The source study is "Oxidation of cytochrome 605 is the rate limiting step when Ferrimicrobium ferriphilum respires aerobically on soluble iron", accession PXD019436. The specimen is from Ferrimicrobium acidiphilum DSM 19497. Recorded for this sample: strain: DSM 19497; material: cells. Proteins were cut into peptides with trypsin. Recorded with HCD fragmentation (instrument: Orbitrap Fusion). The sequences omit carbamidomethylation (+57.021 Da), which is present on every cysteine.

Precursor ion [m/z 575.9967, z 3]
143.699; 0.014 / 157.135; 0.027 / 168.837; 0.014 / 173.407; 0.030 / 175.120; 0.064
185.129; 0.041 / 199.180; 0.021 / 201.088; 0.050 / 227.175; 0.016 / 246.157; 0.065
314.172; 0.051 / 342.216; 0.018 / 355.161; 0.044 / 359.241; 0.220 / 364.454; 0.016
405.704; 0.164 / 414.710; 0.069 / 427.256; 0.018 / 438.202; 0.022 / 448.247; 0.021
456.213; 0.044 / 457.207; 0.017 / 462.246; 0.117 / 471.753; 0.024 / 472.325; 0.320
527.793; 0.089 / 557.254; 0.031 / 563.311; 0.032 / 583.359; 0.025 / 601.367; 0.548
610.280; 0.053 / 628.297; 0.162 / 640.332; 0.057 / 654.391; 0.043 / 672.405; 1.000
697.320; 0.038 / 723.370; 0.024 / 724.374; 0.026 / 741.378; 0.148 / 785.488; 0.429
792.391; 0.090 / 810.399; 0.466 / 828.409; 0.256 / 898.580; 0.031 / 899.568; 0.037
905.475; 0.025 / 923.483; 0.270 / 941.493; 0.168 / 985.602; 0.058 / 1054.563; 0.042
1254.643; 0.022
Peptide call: TPQETAISILAEIIAR [very high, 99%]
PTMs: none
Molecular formula: C76H132N20O25
Error: +0.6 ppm
Bonds covered: 12 of 15
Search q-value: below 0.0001
Species: Ferrimicrobium acidiphilum
Precursor neutral mass: 1724.968 Da
Order taken from the database: T1-E4
Assigned peaks:
143.699; 0.014 (?) / 157.135; 0.027 (internal AI-CO) / 168.837; 0.014 (?) / 173.407; 0.030 (?) / 175.120; 0.064 (y1)
185.129; 0.041 (internal AI) / 199.180; 0.021 (internal IL-CO) / 201.088; 0.050 (internal AE) / 227.175; 0.016 (internal IL) / 246.157; 0.065 (y2)
314.172; 0.051 (internal LAE) / 342.216; 0.018 (y3-NH3) / 355.161; 0.044 (internal PQE) / 359.241; 0.220 (y3) / 364.454; 0.016 (?)
405.704; 0.164 (?) / 414.710; 0.069 (?) / 427.256; 0.018 (internal ILAE) / 438.202; 0.022 (b4-H2O) / 448.247; 0.021 (?)
456.213; 0.044 (b4) / 457.207; 0.017 (?) / 462.246; 0.117 (?) / 471.753; 0.024 (?) / 472.325; 0.320 (y4)
527.793; 0.089 (?) / 557.254; 0.031 (b5) / 563.311; 0.032 (?) / 583.359; 0.025 (y5-H2O) / 601.367; 0.548 (y5)
610.280; 0.053 (b6-H2O) / 628.297; 0.162 (b6) / 640.332; 0.057 (internal PQETAI) / 654.391; 0.043 (y6-H2O) / 672.405; 1.000 (y6)
697.320; 0.038 (?) / 723.370; 0.024 (b7-H2O) / 724.374; 0.026 (?) / 741.378; 0.148 (b7) / 785.488; 0.429 (y7)
792.391; 0.090 (?) / 810.399; 0.466 (b8-H2O) / 828.409; 0.256 (b8) / 898.580; 0.031 (y8) / 899.568; 0.037 (?)
905.475; 0.025 (?) / 923.483; 0.270 (b9-H2O) / 941.493; 0.168 (b9) / 985.602; 0.058 (y9) / 1054.563; 0.042 (b10)
1254.643; 0.022 (b12)